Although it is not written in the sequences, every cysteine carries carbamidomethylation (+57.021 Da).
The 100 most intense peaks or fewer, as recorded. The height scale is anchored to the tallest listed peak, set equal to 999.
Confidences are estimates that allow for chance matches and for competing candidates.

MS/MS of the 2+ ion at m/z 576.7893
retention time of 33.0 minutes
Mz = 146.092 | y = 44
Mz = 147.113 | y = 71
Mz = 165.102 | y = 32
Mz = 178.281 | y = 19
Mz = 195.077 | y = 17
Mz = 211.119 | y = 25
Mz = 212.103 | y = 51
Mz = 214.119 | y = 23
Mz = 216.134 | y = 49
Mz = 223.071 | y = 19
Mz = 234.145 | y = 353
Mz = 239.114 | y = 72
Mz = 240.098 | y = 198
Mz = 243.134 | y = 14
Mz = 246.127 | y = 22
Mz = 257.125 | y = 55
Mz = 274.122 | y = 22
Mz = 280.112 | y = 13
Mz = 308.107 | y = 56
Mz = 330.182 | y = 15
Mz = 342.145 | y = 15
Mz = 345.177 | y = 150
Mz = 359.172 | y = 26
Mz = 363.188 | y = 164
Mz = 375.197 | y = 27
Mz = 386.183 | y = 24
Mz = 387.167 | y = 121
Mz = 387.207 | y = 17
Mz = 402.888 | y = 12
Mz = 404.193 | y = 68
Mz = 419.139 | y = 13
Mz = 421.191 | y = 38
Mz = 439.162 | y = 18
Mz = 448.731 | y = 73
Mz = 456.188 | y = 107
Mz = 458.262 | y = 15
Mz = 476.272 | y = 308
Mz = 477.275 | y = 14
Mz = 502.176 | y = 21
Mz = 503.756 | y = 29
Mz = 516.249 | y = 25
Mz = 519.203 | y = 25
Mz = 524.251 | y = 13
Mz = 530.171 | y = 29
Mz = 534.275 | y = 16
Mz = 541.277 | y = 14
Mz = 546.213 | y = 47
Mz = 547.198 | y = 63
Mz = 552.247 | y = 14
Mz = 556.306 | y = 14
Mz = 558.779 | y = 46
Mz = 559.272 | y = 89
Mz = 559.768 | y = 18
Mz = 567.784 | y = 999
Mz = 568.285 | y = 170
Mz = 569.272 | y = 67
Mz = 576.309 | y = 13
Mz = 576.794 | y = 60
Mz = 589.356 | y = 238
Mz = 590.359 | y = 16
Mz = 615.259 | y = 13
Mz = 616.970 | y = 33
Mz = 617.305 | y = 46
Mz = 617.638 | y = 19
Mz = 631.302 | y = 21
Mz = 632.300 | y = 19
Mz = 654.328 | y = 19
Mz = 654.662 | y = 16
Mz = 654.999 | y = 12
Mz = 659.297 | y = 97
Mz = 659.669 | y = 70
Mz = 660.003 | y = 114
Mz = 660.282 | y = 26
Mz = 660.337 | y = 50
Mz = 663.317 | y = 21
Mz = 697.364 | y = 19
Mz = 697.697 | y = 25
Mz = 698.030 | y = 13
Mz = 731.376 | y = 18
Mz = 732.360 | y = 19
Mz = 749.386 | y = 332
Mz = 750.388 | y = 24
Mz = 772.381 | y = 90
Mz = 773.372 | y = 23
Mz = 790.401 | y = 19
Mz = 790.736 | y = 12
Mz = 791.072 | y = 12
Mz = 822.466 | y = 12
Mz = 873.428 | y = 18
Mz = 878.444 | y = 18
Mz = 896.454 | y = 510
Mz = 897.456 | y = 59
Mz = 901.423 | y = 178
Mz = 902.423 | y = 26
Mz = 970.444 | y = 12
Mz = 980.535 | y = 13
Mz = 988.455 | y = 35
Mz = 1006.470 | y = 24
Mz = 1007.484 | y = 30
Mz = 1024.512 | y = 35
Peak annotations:
147.113 → y1+
216.134 → y2-H2O+
234.145 → y2+
239.114 → b2-H2O+
240.098 → b2-NH3+
243.134 → int(LE)
246.127 → int(CI-CO)
257.125 → b2+
274.122 → int(CI)
280.112 → int(FC-CO)
308.107 → int(FC)
345.177 → y3-H2O+
363.188 → y3+
375.197 → y6++
386.183 → b3-H2O+
387.167 → b3-NH3+
387.207 → int(CIL)
404.193 → b3+
421.191 → int(FCI)
448.731 → y7++
458.262 → y4-H2O+
476.272 → y4+
477.275 → y4+ iso1
503.756 → y8-H2O++
516.249 → int(CILE)
534.275 → int(FCIL)
546.213 → b4-H2O+
547.198 → b4-NH3+
567.784 → parent-H2O++
568.285 → parent-H2O++ iso1
576.794 → parent++
589.356 → y5+
590.359 → y5+ iso1
659.297 → b5-H2O+
660.282 → b5-NH3+
731.376 → y6-H2O+
732.360 → y6-NH3+
749.386 → y6+
750.388 → y6+ iso1
772.381 → b6-H2O+
773.372 → b6-NH3+
878.444 → y7-H2O+
896.454 → y7+
897.456 → y7+ iso1
901.423 → b7-H2O+
902.423 → b7-H2O+ iso1
988.455 → b8-H2O+
1006.470 → b8+
1007.484 → y8-NH3+
1024.512 → y8+
ID: QQFCILESK (firm, 99%)
PTMs: only the fixed ones | Molecular formula: C50H81N13O16S | Share of listed intensity explained: 79% | Bond coverage: 8 of 8 | Protein's organism: Homo sapiens | Observed mass: 1151.564 Da | Residues whose order the peaks leave open: none

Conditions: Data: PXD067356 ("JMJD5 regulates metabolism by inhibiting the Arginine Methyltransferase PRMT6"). Species in the dataset: Homo sapiens and Mus musculus. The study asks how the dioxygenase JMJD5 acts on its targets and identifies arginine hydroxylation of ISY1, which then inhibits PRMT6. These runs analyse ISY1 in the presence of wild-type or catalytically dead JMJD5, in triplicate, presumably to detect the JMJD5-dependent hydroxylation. Sample conditions: genotype: JMJD5 wild type. Digested with trypsin. Fragment spectra were generated by HCD and measured on Orbitrap Fusion Lumos.